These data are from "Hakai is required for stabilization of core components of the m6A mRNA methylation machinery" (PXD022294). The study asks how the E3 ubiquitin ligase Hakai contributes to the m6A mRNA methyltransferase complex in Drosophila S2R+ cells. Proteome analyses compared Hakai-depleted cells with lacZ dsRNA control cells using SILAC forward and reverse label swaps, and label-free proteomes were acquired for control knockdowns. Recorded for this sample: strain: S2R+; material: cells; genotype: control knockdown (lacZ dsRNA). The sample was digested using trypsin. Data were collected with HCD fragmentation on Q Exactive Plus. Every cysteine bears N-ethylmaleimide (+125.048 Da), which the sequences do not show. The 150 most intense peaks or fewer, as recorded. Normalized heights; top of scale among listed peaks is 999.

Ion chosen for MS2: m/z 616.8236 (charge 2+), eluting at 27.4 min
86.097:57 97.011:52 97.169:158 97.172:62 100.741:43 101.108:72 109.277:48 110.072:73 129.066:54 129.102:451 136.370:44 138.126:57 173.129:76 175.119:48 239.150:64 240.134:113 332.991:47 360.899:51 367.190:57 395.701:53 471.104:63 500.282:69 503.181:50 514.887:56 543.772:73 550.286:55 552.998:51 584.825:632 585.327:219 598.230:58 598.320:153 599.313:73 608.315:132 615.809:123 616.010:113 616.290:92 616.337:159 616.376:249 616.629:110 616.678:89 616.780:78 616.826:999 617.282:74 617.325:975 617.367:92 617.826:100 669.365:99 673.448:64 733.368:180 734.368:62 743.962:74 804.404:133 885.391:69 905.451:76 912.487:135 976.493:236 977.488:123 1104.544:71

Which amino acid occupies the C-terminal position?
R (arginine).

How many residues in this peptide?
Number of residues: 11.

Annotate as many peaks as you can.
175.12 (y1 +R); 733.37 (y6); 367.19 (y6(2+)); 804.40 (y7 +A); 905.45 (y8 +T); 976.49 (y9 +A); 1104.54 (y10 +Q); 500.28 (b5); 669.37 (y6-64); 912.49 (y9-64); 543.77 (y10-18(2+)); 239.15 (b2-18); 240.13 (b2-17); 101.11 (a1); 584.83 (prec-64(2+)); 608.32 (prec-17(2+)); 616.83 (prec(2+)); 86.10 (Imm-L/I); 585.33 (prec-64(2+) iso1); 617.33 (prec(2+) iso1); 617.83 (prec(2+) iso2); 734.37 (y6 iso1); 977.49 (y9 iso1)

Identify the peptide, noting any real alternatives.
* KQATAPM(ox)NLSR [firm, 99%]

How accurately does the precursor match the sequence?
By calculation the m/z is 616.8244, which means an error of -1.3 ppm.

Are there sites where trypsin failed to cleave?
1 in total, after K1.

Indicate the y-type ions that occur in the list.
y1, y6, y7, y8, y9 and y10.